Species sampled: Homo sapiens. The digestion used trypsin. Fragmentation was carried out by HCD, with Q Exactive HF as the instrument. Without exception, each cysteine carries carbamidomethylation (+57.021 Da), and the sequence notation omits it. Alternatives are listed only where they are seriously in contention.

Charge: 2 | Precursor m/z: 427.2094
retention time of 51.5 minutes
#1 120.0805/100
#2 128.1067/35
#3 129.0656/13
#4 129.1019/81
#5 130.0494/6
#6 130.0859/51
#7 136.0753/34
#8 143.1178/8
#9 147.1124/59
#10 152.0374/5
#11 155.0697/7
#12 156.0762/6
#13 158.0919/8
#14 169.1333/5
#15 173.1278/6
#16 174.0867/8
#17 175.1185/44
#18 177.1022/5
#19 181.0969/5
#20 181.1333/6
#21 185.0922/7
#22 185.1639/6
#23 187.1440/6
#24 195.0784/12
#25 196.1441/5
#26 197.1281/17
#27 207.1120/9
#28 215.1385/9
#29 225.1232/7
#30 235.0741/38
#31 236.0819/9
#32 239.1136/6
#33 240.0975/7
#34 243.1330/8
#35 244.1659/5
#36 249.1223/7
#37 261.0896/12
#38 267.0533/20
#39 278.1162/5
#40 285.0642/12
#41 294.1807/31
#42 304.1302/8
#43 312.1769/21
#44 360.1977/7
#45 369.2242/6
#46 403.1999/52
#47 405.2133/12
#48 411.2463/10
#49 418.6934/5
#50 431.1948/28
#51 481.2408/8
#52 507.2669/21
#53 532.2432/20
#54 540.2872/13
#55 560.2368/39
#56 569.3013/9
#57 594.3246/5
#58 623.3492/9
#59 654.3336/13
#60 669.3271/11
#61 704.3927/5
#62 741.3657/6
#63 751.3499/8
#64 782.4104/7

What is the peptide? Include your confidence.
SM[+15.9949]PLDFK [fairly high, 85%]

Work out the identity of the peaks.
120.08 imm(F), 129.10 y1-H2O, 130.09 y1-NH3, 147.11 y1, 235.07 b2, 294.18 y2, 304.13 a3, 418.69 precursor-NH3²⁺, 532.24 a5, 560.24 b5

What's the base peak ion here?
At m/z 120.0805: imm(F), corresponding to the immonium ion of phenylalanine.

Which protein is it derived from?
Mitogen-activated protein kinase kinase kinase 11 (MAP3K11, Q16584), residues 493 to 499.

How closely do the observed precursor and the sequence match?
Calculated m/z: 427.2098; error: -1.0 ppm.